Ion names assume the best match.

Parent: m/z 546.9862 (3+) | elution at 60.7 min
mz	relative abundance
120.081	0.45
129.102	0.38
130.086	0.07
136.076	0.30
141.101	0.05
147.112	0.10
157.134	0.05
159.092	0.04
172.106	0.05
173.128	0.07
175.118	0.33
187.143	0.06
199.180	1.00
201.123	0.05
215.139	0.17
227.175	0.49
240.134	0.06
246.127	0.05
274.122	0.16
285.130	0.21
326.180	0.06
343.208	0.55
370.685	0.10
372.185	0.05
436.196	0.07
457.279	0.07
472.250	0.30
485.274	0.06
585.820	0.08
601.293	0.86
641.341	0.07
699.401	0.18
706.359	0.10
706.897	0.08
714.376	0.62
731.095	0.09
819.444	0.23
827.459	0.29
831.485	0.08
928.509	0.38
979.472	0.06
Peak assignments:
172.106	y3^2+
175.118	y1
187.143	int. TL-28
199.180	a2
215.139	int. TL
227.175	b2
326.180	y3-17
343.208	y3
372.185	int. EK[+114.0429]
457.279	int. K[+114.0429]TL
472.250	y4
485.274	int. LEK[+114.0429]
585.820	y9^2+
601.293	y5
641.341	y10-18^2+
714.376	y6
827.459	y7
928.509	y8
Suggested sequence: LLLEK[+114.0429]TLLEEPAR
Estimated probability: 99%
Alternatives: none close
Formula: C73H127N19O23
Calculated mass: 1637.9352 Da
Error: +0.9 ppm
Share of listed intensity explained: 64%
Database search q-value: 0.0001
From protein: Centrosome-associated protein 350 (Cep350, E9Q309)
Residues: 660-672
Protein's organism: Mus musculus

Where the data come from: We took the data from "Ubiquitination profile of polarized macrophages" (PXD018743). The sample originates from Mus musculus. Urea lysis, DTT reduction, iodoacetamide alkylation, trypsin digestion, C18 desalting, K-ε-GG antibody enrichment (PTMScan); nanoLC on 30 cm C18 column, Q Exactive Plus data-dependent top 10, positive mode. Conditions of this sample: material: macrophages; treatment: vehicle (PBS); extract: K-ε-GG ubiquitin remnant peptide enrichment. Proteolysis: trypsin. Fragmentation technique: HCD.